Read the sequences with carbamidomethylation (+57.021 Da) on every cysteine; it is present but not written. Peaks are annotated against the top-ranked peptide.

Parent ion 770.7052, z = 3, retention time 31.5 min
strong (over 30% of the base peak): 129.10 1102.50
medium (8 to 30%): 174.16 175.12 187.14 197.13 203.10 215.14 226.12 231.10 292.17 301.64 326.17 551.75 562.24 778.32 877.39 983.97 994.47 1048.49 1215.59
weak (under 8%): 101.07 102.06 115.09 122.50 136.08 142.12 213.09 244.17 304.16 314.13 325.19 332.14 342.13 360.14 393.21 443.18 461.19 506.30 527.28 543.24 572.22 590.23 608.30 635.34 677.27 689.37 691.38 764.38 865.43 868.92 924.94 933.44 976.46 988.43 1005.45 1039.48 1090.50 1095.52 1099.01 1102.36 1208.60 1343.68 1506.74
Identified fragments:
* 175.12 = y1 +R
* 304.16 = y2 +E
* 562.24 = y4 +EE
* 677.27 = y5 +D
* 778.32 = y6 +T
* 877.39 = y7 +V
* 1005.45 = y8 +Q
* 1102.50 = y9 +P
* 551.75 = y9^2
* 1215.59 = y10 +I
* 608.30 = y10^2
* 1343.68 = y11 +K
* 1506.74 = y12 +Y
* 868.92 = y14^2 +ET
* 933.44 = y15^2 +E
* 983.97 = y16^2 +T
* 1048.49 = y17^2 +E
* 1099.01 = y18^2 +T
* 215.14 = b2 +IT
* 1095.52 = b9
* 1208.60 = b10 +I
* 988.43 = y8-NH3
* 543.24 = y9-NH3^2
* 1039.48 = y17-H2O^2
* 1090.50 = y18-NH3^2
* 197.13 = b2-H2O
* 326.17 = b3-H2O
* 187.14 = a2
* 203.10 = int. TE-CO
* 213.09 = int. TE-H2O
* 226.12 = int. PQ
* 231.10 = int. TE
* 292.17 = int. YK
* 314.13 = int. TET-H2O
* 325.19 = int. PQV
* 332.14 = int. TET
* 342.13 = int. ETE-H2O
* 360.14 = int. ETE
* 393.21 = int. TYK
* 461.19 = int. TETE
* 506.30 = int. TYKI
* 101.07 = immonium Q
* 102.06 = immonium E
* 136.08 = immonium Y
Potential peptides:
1) ITETEETYKIPQVTDEEER (0.99)
PTMs: none
Precursor mass error: +1.2 ppm
Source protein: Adipocyte enhancer-binding protein 1 isoform X1 (aebp1.S, A0A1L8GRV7)
Position in protein: 213-231
Protein's organism: Xenopus laevis
Neutral mass: 2309.094 Da

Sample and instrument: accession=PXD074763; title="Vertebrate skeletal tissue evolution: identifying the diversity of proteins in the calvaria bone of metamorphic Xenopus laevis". The specimen is from Xenopus laevis. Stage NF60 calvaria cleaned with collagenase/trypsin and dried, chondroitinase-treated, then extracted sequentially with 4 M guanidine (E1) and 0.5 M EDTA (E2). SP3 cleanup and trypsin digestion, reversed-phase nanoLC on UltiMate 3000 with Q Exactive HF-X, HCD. Conditions of this sample: material: calvaria bone (frontoparietal); time: stage NF60 (metamorphic tadpole). Digestion enzyme: trypsin. The instrument was Q Exactive HF-X, and the fragmentation method was HCD.